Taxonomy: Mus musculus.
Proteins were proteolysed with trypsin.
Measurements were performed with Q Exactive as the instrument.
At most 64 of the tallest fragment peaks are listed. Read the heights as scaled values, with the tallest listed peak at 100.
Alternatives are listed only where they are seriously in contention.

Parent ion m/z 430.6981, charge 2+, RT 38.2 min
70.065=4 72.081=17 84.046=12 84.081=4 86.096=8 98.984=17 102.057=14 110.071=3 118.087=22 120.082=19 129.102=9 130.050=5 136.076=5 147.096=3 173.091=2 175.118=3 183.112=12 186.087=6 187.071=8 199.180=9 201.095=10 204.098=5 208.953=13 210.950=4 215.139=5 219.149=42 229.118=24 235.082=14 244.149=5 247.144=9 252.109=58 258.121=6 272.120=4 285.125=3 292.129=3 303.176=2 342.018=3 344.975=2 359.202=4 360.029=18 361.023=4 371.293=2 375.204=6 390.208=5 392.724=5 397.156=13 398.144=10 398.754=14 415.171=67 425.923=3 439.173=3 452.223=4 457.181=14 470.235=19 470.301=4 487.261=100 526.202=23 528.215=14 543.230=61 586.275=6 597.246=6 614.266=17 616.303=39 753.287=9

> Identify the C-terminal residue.
Valine, written V.

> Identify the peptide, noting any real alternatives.
NHYQAEV (0.95)

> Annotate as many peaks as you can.
- 72.081: immonium V
- 110.071: immonium H
- 118.087: y1
- 136.076: immonium Y
- 229.118: y2-H2O
- 235.082: b2-NH3
- 252.109: b2
- 272.120: b4 2+
- 397.156: b3-H2O
- 398.144: b3-NH3
- 415.171: b3
- 526.202: b4-NH3
- 543.230: b4
- 586.275: a5
- 597.246: b5-NH3
- 614.266: b5

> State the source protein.
Alpha-1-antitrypsin 1-1 (Serpina1a, P07758), residues 154 to 160 (not unique: other genes encoding it, 4).

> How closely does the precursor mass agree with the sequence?
The error is -0.9 ppm, given a calculated m/z of 430.6985.

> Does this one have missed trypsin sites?
Count: 0.